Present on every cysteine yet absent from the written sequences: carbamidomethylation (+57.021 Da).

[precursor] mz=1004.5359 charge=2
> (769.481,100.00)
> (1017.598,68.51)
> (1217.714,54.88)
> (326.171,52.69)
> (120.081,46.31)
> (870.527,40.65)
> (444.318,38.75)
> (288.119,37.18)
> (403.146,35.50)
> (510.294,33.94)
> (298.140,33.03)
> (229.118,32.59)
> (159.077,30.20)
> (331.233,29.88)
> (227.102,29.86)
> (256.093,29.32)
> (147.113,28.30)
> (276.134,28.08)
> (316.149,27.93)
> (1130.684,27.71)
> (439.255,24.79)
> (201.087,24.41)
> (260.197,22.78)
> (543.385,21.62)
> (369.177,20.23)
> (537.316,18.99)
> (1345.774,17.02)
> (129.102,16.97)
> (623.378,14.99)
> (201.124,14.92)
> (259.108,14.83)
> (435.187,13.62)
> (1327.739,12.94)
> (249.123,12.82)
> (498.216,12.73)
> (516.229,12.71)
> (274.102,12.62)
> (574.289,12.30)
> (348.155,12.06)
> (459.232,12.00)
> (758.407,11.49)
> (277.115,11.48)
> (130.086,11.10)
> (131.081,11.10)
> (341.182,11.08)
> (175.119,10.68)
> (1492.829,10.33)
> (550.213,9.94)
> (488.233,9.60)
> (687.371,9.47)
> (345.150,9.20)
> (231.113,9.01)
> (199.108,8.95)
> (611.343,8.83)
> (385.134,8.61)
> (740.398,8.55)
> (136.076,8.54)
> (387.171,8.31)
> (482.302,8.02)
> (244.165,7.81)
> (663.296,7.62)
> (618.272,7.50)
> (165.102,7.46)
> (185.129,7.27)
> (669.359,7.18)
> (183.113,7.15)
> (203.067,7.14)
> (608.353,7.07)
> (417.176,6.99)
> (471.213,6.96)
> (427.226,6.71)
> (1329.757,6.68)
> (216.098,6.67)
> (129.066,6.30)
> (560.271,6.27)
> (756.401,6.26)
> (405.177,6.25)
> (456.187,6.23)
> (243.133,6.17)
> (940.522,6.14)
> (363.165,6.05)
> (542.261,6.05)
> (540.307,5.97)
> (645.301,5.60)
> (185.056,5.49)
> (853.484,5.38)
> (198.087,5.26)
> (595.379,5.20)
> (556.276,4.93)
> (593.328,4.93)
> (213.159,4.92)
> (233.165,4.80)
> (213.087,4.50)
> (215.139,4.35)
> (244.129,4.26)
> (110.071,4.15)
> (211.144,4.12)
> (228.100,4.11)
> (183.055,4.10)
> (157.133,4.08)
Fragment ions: y_1 +K = 147.113, y_2 +L = 260.197, y_3 +A = 331.233, y_4 +L = 444.318, y_5 +V = 543.385, y_7 +PE = 769.481, y_8 +T = 870.527, y_9 +F = 1017.598, y_10 +I = 1130.684, y_11 +S = 1217.714, y_12 +Q = 1345.774, y_13 +F = 1492.829, b_2 +LD = 229.118, b_3 +S = 316.149, b_5 +AE = 516.229, b_6 +F = 663.296, y_1-H2O = 129.102, y_1-NH3 = 130.086, b_3-H2O = 298.140, b_4-H2O = 369.177, b_5-H2O = 498.216, a_2 = 201.124, a_5 = 488.233, int. SA-CO = 131.081, int. LA-CO = 157.133, int. SA = 159.077, int. DS-H2O = 185.056, int. LA = 185.129, int. QS-H2O = 198.087, int. TP = 199.108, int. AE = 201.087, int. DS = 203.067, int. VL = 213.159, int. QS = 216.098, int. PE = 227.102, int. FT-H2O = 231.113, int. FT = 249.123, int. DSA-H2O = 256.093, int. DSA = 274.102, int. FQ = 276.134, int. SAE = 288.119, int. PEV = 326.171, int. AEF = 348.155, int. FQS = 363.165, int. DSAE = 403.146, int. EFQ = 405.177, int. SAEF = 435.187, int. PEVL = 439.255, int. PEVLA = 510.294, int. PEVLAL = 623.378, imm(F) = 120.081
Top candidate: LDSAEFQSIFTPEVLALK (confidence 99%)
Molecular formula: C93H146N20O29
Monoisotopic mass: 2007.0565 Da
Precursor mass error: +0.4 ppm
Intensity explained: 76%
Measured neutral mass: 2007.057 Da
Residues the ladder does not order: L1-D2, A4-E5, P12-E13

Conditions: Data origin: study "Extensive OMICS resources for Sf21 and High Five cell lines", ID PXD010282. Species listed for the study: Spodoptera frugiperda and Trichoplusia ni. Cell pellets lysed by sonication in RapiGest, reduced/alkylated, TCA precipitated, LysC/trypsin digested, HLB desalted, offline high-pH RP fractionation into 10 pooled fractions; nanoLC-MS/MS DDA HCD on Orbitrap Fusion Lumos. Experimental condition: strain: Sf21; material: cells; extract: tryptic peptides, high pH reversed-phase prefractionated; method: MaxQuant Andromeda peak list, HCD FTMS. Enzyme: trypsin. Charge deconvolution was applied to those fragments whose charge was readable.